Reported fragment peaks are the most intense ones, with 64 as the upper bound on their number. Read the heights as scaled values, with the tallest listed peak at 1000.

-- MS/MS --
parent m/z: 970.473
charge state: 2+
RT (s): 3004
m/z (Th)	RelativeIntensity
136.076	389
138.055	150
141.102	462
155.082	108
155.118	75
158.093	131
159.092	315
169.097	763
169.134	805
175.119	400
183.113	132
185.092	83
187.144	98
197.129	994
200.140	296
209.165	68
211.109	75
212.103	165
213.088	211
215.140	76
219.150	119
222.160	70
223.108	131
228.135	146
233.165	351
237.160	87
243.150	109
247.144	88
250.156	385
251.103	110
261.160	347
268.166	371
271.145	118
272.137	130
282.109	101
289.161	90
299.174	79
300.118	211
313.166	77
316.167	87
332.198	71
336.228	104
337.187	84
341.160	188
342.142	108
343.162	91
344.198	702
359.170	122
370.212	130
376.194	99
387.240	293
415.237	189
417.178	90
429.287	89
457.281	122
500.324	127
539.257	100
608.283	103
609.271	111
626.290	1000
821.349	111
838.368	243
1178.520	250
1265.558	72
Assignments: 175.119 [y1 +R]; 289.161 [y2 +N]; 376.194 [y3 +S]; 539.257 [y4 +Y]; 626.290 [y5 +S]; 838.368 [y7 +PD]; 1178.520 [y10 +PGW]; 1265.558 [y11 +S]; 169.097 [b2 +AP]; 268.166 [b3 +V]; 415.237 [b4 +F]; 158.093 [y1-NH3]; 272.137 [y2-NH3]; 359.170 [y3-NH3]; 608.283 [y5-H2O]; 821.349 [y7-NH3]; 250.156 [b3-H2O]; 141.102 [a2]; 387.240 [a4]; 155.082 [PG internal]; 169.134 [PV-CO internal]; 185.092 [SP internal]; 197.129 [PV internal]; 213.088 [PD internal]; 219.150 [VF-CO internal]; 223.108 [SY-CO internal]; 233.165 [FL-CO internal]; 247.144 [VF internal]; 251.103 [SY internal]; 261.160 [FL internal]; 282.109 [PDS-H2O internal]; 300.118 [PDS internal]; 341.160 [PGW internal]; 344.198 [PVF internal]; 457.281 [PVFL internal]; 136.076 [Y immonium]; 159.092 [W immonium]
ID: APVFLFSPGWPDSYSNR
Match confidence: firm, 99%
PTMs: none
Molecular formula: C92H126N22O25
Monoisotopic mass: 1938.9264 Da
Intensity explained: 79%
From protein: Cubilin (CUBN, O60494)
Taxon: Homo sapiens
Measured neutral mass: 1938.931 Da

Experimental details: The biological source of the sample is Homo sapiens. MS/MS fragmentation: HCD.